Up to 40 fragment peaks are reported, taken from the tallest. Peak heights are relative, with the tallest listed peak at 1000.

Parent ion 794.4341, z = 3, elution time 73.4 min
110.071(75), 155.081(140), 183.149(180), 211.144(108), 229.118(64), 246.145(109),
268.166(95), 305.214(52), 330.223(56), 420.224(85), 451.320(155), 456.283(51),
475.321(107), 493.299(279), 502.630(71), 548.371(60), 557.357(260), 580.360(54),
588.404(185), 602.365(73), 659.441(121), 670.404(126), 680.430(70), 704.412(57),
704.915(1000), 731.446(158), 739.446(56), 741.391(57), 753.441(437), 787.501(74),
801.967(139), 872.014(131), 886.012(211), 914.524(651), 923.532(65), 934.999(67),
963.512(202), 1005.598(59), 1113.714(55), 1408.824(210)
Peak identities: int GP at 155.081, int PL-CO at 183.149, int PL at 211.144, y2-NH3 at 229.118, y2 at 246.145, int GPL at 268.166, whole tag at 305.214, int PPPAG at 420.224, y4 at 456.283, b2 at 475.321, b8 2+ at 557.357, b3 at 588.404, b4 at 659.441, b10 2+ at 670.404, b11-H3PO4 2+ at 704.915, b12-H3PO4 2+ at 753.441, b5 at 787.501, b13-H3PO4 2+ at 801.967, b15-H3PO4 2+ at 886.012, b16-H3PO4 2+ at 914.524, b15 2+ at 934.999, b16 2+ at 963.512, b8 at 1113.714, b11-H3PO4 at 1408.824
Match: (tmtpro)-GLLAQGLRPES(ph)PPPAGPLLN
Est. probability: 0.99
Modifications: a TMTpro tag on the N-terminus and phosphorylation on S11; Formula: C98[13C]7H175N26[15N]2O32P; Monoisotopic mass: 2380.2840 Da; Mass error: -1.5 ppm; Share of listed intensity explained: 76%; Bonds covered: 9 of 19; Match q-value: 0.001; From protein: Protein Niban 2 (NIBAN2, Q96TA1); Protein's organism: Homo sapiens; Measured neutral mass: 2380.280 Da; Peptide ends: one end was not made by the enzyme

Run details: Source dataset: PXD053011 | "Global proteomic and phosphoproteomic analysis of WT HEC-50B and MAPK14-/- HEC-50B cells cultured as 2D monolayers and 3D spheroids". Sampled organism(s): Homo sapiens. The sample: strain: HEC-50B; material: cells; time: 12 days culture; extract: phosphopeptides (Fe-NTA enrichment); mixed conditions: wild type and MAPK14 knockout, 2D monolayer and 3D spheroid; fraction: 1. Protease: trypsin. MS instrument: Orbitrap Exploris 480 | fragmentation: HCD.